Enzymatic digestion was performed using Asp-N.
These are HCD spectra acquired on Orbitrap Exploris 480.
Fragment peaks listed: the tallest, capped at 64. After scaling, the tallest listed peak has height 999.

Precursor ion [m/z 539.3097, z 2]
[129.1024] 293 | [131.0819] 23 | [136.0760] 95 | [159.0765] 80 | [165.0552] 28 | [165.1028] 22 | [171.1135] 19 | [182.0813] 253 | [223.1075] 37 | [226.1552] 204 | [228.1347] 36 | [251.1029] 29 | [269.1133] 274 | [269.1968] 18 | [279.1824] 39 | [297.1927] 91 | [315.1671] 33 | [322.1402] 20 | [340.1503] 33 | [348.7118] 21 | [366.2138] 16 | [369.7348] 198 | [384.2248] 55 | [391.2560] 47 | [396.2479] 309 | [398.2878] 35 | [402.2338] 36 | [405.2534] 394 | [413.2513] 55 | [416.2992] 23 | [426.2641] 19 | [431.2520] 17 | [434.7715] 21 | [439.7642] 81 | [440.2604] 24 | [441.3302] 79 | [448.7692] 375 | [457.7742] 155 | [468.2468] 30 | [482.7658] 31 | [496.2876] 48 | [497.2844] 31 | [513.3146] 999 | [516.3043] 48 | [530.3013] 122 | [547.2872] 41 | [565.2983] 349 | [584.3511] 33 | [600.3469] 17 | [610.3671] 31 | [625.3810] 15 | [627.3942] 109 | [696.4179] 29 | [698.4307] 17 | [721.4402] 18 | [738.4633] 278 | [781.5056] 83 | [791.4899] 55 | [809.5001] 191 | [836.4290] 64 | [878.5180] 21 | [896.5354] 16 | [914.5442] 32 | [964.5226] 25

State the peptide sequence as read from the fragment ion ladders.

The precursor ion at m/z 539.3097 carries charge 2+, so its neutral mass is 1076.605 Da.

The y series goes from the C-terminus, and its starting value is water plus a proton (19.018):
y1 182.0813: +163.0635 = Y
y2 269.1133: +87.0320 = S
y3 340.1503: +71.0370 = A
y4 468.2468: +128.0965 = K
y5 565.2983: +97.0515 = P
y7 836.4290: +271.1307 = a mass that would fit D + R
y8 964.5226: +128.0936 = K
From the last y ion up to MH+: 113.09 = L/I

Starting from a proton (1.007), the b series reads from the N-terminus:
b 398.2878: +397.2805 = a gap, not read here
b 513.3146: +115.0268 = D
b 610.3671: +97.0525 = P
b 738.4633: +128.0962 = K
b 809.5001: +71.0368 = A
b 896.5354: +87.0353 = S
Subtract the last b ion from the whole peptide (MH+, less water): 163.07 = Y

Joining the ladders at b 398.2878 and y 836.4290: 156.10 = R

For the matched peptide, LKRDPKASY, the calculated mass is 1076.598 Da. The mass differences alone cannot distinguish L from I.

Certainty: 0.90
Peak labels: 182.0813 -> y1, 269.1133 -> y2, 340.1503 -> y3, 468.2468 -> y4, 565.2983 -> y5, 836.4290 -> y7, 964.5226 -> y8, 482.7658 -> y8^2, 398.2878 -> b3, 513.3146 -> b4, 610.3671 -> b5, 738.4633 -> b6, 369.7348 -> b6^2, 809.5001 -> b7, 405.2534 -> b7^2, 896.5354 -> b8, 448.7692 -> b8^2, 251.1029 -> y2-18, 322.1402 -> y3-18, 547.2872 -> y5-18, 496.2876 -> b4-17, 721.4402 -> b6-17, 791.4899 -> b7-18, 396.2479 -> b7-18^2, 878.5180 -> b8-18, 439.7642 -> b8-18^2, 440.2604 -> b8-17^2, 781.5056 -> a7, 530.3013 -> precursor-18^2, 131.0819 -> int(AS-28), 159.0765 -> int(AS), 226.1552 -> int(PK), 297.1927 -> int(PKA), 384.2248 -> int(PKAS), 497.2844 -> int(KRDP), 136.0760 -> immonium Y